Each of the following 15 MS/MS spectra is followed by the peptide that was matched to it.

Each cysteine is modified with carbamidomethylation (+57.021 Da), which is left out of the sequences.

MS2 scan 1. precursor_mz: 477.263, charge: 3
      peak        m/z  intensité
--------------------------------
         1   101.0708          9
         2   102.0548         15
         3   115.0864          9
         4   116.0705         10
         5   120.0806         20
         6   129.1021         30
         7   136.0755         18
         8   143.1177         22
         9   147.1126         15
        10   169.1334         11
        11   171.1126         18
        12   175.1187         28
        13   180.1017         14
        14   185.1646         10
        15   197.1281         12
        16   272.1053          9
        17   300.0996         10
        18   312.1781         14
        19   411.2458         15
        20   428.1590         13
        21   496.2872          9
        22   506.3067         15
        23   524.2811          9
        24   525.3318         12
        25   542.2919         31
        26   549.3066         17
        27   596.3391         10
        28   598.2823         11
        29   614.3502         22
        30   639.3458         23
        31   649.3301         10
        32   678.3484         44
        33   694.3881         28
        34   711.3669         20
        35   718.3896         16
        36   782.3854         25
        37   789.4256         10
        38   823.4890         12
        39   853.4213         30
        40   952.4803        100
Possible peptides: {"LKGQDPLELM[Oxidation]AAK": 0.90}
Modified residues: oxidation on M10
Elemental formula: C62H108N16O20S
Matched intensity: 28%
Bond coverage: 5 of 12
Assigned peaks:
147.1126	y1 +K
549.3066	y5
678.3484	y6 +E
542.2919	b5
639.3458	b6 +P
129.1021	y1-H2O
614.3502	y6-CH4SO
524.2811	b5-H2O
101.0708	immonium Q
102.0548	immonium E

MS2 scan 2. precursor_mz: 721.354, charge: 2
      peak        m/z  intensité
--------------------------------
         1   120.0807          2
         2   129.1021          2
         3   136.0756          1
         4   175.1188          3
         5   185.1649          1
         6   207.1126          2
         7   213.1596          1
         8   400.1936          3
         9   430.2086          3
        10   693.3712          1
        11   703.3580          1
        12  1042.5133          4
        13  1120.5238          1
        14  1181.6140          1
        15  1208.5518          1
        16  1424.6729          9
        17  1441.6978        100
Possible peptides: {"RAGDVCFSQVFR": 0.90}
Modified residues: only the fixed ones
Elemental formula: C62H96N20O18S
Matched intensity: 83%
Bond coverage: 3 of 11
Assigned peaks:
175.1188	y1 +R
1042.5133	y8
400.1936	b4
1120.5238	b10
1441.6978	p
120.0807	immonium F

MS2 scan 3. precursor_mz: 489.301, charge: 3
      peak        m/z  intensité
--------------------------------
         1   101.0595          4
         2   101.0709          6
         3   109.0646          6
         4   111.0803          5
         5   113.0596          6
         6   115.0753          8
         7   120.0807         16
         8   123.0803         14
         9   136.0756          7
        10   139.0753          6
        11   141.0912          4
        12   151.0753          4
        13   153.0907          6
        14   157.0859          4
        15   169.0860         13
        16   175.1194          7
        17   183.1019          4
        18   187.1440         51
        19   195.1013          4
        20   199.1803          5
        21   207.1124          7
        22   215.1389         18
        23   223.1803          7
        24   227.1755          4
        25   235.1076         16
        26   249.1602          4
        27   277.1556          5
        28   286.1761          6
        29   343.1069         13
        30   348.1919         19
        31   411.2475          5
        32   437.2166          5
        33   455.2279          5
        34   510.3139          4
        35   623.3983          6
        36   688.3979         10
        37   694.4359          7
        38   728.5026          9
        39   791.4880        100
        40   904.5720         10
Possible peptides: {"TLAYLLPALVHVR": 0.99}
Modified residues: none
Elemental formula: C70H116N18O16
Matched intensity: 64%
Bond coverage: 9 of 12
Assigned peaks:
175.1194	y1 +R
411.2475	y3 +HV
510.3139	y4 +V
623.3983	y5 +L
694.4359	y6 +A
791.4880	y7 +P
904.5720	y8 +L
215.1389	b2 +TL
286.1761	b3 +A
187.1440	a2
199.1803	internal LL-CO
207.1124	internal AY-CO
227.1755	internal LL
235.1076	internal AY
249.1602	internal YL-CO
277.1556	internal YL
348.1919	internal LAY
136.0756	immonium Y

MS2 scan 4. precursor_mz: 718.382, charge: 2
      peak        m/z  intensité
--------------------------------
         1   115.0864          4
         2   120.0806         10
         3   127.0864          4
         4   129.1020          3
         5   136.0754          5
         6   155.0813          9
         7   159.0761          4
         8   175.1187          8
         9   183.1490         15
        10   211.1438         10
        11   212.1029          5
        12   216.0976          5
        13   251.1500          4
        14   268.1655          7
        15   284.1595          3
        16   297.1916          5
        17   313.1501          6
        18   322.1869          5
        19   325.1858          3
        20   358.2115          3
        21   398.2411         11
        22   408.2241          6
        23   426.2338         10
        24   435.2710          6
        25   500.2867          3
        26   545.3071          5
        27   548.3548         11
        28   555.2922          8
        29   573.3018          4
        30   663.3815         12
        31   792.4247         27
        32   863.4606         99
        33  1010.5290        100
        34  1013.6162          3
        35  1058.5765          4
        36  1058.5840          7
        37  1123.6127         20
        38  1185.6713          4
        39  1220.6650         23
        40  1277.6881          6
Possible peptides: {"TGGPLFAEDILFR": 0.99}
Modified residues: none
Elemental formula: C67H102N16O19
Matched intensity: 91%
Bond coverage: 11 of 12
Assigned peaks:
175.1187	y1 +R
322.1869	y2 +F
435.2710	y3 +L
548.3548	y4 +I
663.3815	y5 +D
792.4247	y6 +E
863.4606	y7 +A
1010.5290	y8 +F
1123.6127	y9 +L
1220.6650	y10 +P
1277.6881	y11 +G
159.0761	b2 +TG
216.0976	b3 +G
313.1501	b4 +P
426.2338	b5 +L
573.3018	b6 +F
408.2241	b5-H2O
555.2922	b6-H2O
398.2411	a5
545.3071	a6
127.0864	internal GP-CO
155.0813	internal GP
183.1490	internal PL-CO
211.1438	internal PL
212.1029	internal GGP
268.1655	internal GPL
325.1858	internal GGPL
358.2115	internal PLF
120.0806	immonium F

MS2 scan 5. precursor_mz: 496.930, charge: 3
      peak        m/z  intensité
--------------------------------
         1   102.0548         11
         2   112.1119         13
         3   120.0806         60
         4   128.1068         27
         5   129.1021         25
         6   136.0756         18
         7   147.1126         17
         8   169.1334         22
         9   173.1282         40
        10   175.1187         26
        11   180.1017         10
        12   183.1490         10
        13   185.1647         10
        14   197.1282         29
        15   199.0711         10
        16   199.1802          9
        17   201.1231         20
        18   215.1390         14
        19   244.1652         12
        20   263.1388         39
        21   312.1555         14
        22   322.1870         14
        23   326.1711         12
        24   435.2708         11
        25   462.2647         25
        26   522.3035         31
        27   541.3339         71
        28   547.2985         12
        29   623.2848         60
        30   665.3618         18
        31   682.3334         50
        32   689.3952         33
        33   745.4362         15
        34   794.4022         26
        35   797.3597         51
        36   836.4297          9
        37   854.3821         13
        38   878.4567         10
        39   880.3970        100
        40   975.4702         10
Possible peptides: {"KM[Oxidation]AEFPLDPPLSK": 0.90}
Modified residues: oxidation on M2
Elemental formula: C68H109N15O20S
Matched intensity: 25%
Bond coverage: 3 of 12
Assigned peaks:
147.1126	y1 +K
541.3339	y5
623.2848	b5
129.1021	y1-H2O
326.1711	internal PLD
102.0548	immonium E
120.0806	immonium F

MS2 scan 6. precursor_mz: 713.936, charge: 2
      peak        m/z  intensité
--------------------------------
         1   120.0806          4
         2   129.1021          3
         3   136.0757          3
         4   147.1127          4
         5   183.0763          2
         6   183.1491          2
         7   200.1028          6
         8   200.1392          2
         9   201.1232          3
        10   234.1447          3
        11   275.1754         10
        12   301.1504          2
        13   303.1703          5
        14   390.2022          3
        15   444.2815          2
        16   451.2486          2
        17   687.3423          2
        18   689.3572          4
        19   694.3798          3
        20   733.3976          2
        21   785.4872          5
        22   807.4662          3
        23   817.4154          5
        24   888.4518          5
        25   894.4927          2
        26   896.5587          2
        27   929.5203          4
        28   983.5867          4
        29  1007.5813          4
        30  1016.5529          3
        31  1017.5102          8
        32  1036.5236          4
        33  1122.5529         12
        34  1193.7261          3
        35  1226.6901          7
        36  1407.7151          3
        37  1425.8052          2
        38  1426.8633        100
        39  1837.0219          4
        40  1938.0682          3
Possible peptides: {"VRVESLLVSPISK": 0.90}
Modified residues: none
Elemental formula: C64H115N17O19
Matched intensity: 48%
Bond coverage: 4 of 12
Assigned peaks:
147.1127	y1 +K
234.1447	y2 +S
444.2815	y4 +PI
896.5587	b8
983.5867	b9 +S
1193.7261	b11 +PI
129.1021	y1-H2O
1426.8633	p

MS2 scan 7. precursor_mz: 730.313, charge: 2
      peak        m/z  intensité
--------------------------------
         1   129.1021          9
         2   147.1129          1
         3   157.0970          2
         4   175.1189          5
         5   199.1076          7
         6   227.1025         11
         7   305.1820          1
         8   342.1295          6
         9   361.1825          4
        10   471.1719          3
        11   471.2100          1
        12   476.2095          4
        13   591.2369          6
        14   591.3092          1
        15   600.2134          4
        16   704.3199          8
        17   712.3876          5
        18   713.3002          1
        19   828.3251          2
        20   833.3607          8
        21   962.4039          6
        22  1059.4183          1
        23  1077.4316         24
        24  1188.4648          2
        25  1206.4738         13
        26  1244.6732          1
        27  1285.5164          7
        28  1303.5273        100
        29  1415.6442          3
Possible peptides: {"GVPEDEELEDGDR": 0.98}
Modified residues: none
Elemental formula: C58H90N16O28
Matched intensity: 90%
Bond coverage: 8 of 12
Assigned peaks:
175.1189	y1 +R
591.2369	y5
704.3199	y6 +L
833.3607	y7 +E
962.4039	y8 +E
1077.4316	y9 +D
1206.4738	y10 +E
1303.5273	y11 +P
157.0970	b2 +GV
1285.5164	b12
1059.4183	y9-H2O
1188.4648	y10-H2O
129.1021	a2
199.1076	internal PE-CO
227.1025	internal PE
342.1295	internal PED
471.1719	internal PEDE
600.2134	internal PEDEE
713.3002	internal PEDEEL

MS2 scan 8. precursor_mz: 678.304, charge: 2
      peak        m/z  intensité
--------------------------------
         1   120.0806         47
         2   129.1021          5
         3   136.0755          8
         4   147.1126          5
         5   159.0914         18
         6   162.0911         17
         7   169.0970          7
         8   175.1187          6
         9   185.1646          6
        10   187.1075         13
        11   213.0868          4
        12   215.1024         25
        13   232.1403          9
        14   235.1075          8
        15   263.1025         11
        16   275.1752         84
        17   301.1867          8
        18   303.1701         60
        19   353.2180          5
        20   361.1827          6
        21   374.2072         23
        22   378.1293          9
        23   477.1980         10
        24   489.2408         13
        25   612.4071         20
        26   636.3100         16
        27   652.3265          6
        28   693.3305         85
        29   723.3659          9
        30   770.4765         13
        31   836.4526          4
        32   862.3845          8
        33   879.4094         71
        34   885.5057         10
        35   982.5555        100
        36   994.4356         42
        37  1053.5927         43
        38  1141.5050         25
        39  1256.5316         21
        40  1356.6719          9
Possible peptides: {"VDFDWGFQEGR": 0.99}
Modified residues: none
Elemental formula: C62H82N16O19
Matched intensity: 50%
Bond coverage: 10 of 10
Assigned peaks:
175.1187	y1 +R
232.1403	y2 +G
361.1827	y3 +E
489.2408	y4 +Q
636.3100	y5 +F
693.3305	y6 +G
879.4094	y7 +W
994.4356	y8 +D
1141.5050	y9 +F
1256.5316	y10 +D
215.1024	b2 +VD
477.1980	b4 +FD
862.3845	y7-NH3
187.1075	a2
235.1075	internal DF-CO
263.1025	internal DF
378.1293	internal DFD
120.0806	immonium F
159.0914	immonium W

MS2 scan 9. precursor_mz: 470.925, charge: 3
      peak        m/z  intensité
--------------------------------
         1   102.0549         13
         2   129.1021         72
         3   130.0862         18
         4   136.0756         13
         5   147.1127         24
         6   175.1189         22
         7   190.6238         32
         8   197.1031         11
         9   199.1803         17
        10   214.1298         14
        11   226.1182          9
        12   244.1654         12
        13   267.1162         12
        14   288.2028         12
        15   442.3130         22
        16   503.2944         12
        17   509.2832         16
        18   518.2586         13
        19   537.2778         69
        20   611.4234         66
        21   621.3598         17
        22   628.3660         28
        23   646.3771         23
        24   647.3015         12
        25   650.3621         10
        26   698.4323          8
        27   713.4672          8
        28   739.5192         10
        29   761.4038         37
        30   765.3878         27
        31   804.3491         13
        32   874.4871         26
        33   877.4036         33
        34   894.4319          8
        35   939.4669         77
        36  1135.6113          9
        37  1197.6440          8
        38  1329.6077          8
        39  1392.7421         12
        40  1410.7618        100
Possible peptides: {"GRPPELDEKLEK": 0.99}
Modified residues: none
Elemental formula: C61H103N17O21
Matched intensity: 57%
Bond coverage: 7 of 11
Assigned peaks:
147.1127	y1 +K
646.3771	y5
761.4038	y6 +D
874.4871	y7 +L
1197.6440	y10 +PPE
214.1298	b2 +GR
537.2778	b5 +PPE
650.3621	b6 +L
765.3878	b7 +D
894.4319	b8 +E
1135.6113	b10 +KL
129.1021	y1-H2O
130.0862	y1-NH3
628.3660	y5-H2O
197.1031	b2-NH3
877.4036	b8-NH3
509.2832	a5
1410.7618	p
102.0549	immonium E

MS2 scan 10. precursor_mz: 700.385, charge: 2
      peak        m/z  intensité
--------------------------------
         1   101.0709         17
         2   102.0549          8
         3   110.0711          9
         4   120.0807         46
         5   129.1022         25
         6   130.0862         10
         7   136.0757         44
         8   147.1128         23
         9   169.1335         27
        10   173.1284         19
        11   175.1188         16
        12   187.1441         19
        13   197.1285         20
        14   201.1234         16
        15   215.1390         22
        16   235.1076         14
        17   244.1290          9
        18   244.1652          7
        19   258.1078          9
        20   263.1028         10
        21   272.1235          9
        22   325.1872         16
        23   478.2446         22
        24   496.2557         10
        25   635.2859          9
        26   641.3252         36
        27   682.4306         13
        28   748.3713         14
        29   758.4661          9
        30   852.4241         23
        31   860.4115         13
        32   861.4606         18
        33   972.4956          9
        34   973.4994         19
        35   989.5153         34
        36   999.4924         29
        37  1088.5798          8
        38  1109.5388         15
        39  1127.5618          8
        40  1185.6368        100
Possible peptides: {"LTPVQLLEETEK": 0.99}
Modified residues: none
Elemental formula: C62H106N14O22
Matched intensity: 45%
Bond coverage: 7 of 11
Assigned peaks:
147.1128	y1 +K
635.2859	y5
748.3713	y6 +L
861.4606	y7 +L
989.5153	y8 +Q
1088.5798	y9 +V
1185.6368	y10 +P
215.1390	b2 +LT
129.1022	y1-H2O
130.0862	y1-NH3
972.4956	y8-NH3
197.1285	b2-H2O
187.1441	a2
325.1872	internal PVQ
101.0709	immonium Q
102.0549	immonium E

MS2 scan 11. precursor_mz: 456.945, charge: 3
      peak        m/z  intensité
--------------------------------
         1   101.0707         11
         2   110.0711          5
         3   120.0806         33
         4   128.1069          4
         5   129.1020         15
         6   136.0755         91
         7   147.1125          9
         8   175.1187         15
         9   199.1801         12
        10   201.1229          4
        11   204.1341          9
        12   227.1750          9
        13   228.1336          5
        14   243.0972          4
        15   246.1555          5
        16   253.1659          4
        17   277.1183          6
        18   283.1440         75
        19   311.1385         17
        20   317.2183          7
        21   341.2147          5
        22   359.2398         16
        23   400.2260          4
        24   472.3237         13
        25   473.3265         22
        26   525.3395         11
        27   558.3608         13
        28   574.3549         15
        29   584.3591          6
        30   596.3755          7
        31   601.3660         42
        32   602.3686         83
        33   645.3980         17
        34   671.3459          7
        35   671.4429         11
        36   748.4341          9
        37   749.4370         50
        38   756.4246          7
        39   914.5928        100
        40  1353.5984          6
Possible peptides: {"LLVQAAQAGSLIGK": 0.90}
Modified residues: none
Elemental formula: C61H109N17O18
Matched intensity: 16%
Bond coverage: 8 of 13
Assigned peaks:
147.1125	y1 +K
204.1341	y2 +G
317.2183	y3 +I
574.3549	y6 +GSL
645.3980	y7 +A
227.1750	b2 +LL
525.3395	b5 +VQA
596.3755	b6 +A
129.1020	y1-H2O
756.4246	y8-NH3
199.1801	a2
101.0707	immonium Q

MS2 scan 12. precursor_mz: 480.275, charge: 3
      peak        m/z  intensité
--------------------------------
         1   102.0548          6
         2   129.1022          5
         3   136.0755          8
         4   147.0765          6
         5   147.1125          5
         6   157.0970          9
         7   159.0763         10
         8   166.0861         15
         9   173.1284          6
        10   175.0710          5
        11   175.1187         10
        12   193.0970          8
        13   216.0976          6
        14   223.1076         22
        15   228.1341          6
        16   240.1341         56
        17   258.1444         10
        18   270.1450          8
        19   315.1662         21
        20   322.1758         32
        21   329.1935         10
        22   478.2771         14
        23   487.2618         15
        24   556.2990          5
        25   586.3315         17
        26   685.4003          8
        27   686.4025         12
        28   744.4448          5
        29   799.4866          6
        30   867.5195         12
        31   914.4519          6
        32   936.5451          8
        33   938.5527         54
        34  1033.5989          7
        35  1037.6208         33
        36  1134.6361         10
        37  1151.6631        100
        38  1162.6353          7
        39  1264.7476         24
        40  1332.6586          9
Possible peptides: {"SSINVATGPARPIR": 0.90}
Modified residues: none
Elemental formula: C61H107N21O19
Matched intensity: 48%
Bond coverage: 6 of 13
Assigned peaks:
175.1187	y1 +R
867.5195	y8
938.5527	y9 +A
1037.6208	y10 +V
1151.6631	y11 +N
1264.7476	y12 +I
175.0710	b2 +SS
1134.6361	y11-NH3
270.1450	b3-H2O
147.0765	a2
159.0763	internal TG
228.1341	internal IN
315.1662	internal SIN

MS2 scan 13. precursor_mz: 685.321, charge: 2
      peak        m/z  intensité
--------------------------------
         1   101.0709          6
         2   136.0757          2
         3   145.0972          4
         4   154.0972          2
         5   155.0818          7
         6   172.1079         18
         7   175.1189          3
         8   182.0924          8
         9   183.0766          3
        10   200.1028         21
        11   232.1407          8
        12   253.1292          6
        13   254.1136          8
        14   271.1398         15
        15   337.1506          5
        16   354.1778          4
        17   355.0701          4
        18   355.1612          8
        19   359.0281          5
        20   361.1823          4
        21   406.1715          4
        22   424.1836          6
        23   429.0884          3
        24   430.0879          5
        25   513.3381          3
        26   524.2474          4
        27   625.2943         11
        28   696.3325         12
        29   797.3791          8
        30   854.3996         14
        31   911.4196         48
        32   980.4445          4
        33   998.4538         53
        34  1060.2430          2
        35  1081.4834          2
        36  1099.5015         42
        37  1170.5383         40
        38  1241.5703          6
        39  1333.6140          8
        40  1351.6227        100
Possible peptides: {"QAATSGGTATYEGR": 0.99}
Modified residues: none
Elemental formula: C55H88N18O23
Matched intensity: 69%
Bond coverage: 13 of 13
Assigned peaks:
175.1189	y1 +R
232.1407	y2 +G
361.1823	y3 +E
524.2474	y4 +Y
625.2943	y5 +T
696.3325	y6 +A
797.3791	y7 +T
854.3996	y8 +G
911.4196	y9 +G
998.4538	y10 +S
1099.5015	y11 +T
1170.5383	y12 +A
1241.5703	y13 +A
200.1028	b2 +QA
271.1398	b3 +A
980.4445	y10-H2O
1081.4834	y11-H2O
182.0924	b2-H2O
183.0766	b2-NH3
253.1292	b3-H2O
254.1136	b3-NH3
354.1778	b4-H2O
355.1612	b4-NH3
101.0709	a1
172.1079	a2
136.0757	immonium Y

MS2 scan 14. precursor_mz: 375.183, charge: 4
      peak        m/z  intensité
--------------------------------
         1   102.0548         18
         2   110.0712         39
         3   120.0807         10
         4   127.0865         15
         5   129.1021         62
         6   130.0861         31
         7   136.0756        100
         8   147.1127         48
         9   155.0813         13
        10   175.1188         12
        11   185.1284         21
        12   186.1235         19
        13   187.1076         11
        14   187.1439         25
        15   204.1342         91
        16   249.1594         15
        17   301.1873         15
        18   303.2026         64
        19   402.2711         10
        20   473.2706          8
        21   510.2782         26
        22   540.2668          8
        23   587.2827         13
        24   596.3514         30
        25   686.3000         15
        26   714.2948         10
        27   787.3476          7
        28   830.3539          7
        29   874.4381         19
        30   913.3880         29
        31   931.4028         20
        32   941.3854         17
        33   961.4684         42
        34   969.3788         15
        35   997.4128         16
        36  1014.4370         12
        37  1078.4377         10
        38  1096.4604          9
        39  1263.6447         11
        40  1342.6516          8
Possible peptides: {"M[Oxidation]SGGDHIHSGTVVGK": 0.90}
Modified residues: oxidation on M1
Elemental formula: C61H100N20O22S
Matched intensity: 46%
Bond coverage: 6 of 14
Assigned peaks:
147.1127	y1 +K
204.1342	y2 +G
303.2026	y3 +V
402.2711	y4 +V
1263.6447	y13
714.2948	b7
129.1021	y1-H2O
130.0861	y1-NH3
186.1235	y2-H2O
187.1076	y2-NH3
787.3476	b8-CH4SO
931.4028	b10-CH4SO
1078.4377	b11-H2O
110.0712	immonium H

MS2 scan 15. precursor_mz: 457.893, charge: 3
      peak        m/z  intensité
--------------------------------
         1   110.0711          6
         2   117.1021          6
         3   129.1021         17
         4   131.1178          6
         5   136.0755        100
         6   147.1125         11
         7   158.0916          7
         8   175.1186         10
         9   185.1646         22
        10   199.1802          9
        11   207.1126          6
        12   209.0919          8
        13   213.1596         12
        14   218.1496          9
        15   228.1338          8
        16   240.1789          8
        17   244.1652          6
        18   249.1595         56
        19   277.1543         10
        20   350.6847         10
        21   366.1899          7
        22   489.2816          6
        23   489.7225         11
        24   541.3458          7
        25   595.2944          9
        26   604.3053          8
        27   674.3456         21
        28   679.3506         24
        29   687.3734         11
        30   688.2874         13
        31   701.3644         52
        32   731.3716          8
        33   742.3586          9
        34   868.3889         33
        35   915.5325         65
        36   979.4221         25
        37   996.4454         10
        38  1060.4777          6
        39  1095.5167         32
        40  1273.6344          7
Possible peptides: {"YIVQGTDHPEGR": 0.90}
Modified residues: none
Elemental formula: C59H90N18O20
Matched intensity: 51%
Bond coverage: 5 of 11
Assigned peaks:
175.1186	y1 +R
595.2944	y5
868.3889	y8 +GTD
996.4454	y9 +Q
1095.5167	y10 +V
277.1543	b2 +YI
158.0916	y1-NH3
979.4221	y9-NH3
489.7225	y9-H2O^2
249.1595	a2
185.1646	internal IV-CO
213.1596	internal IV
228.1338	internal VQ
110.0711	immonium H
136.0755	immonium Y

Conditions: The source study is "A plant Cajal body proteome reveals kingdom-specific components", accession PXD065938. Source species: Nicotiana benthamiana. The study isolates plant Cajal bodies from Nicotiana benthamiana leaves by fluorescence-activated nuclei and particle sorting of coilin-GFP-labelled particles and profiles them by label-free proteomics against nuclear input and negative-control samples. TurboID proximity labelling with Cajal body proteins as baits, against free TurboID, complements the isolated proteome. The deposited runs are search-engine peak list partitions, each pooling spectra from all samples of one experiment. Digested with trypsin. Peaks come from MaxQuant's processed lists, in which most multiply charged fragments are given as 1+.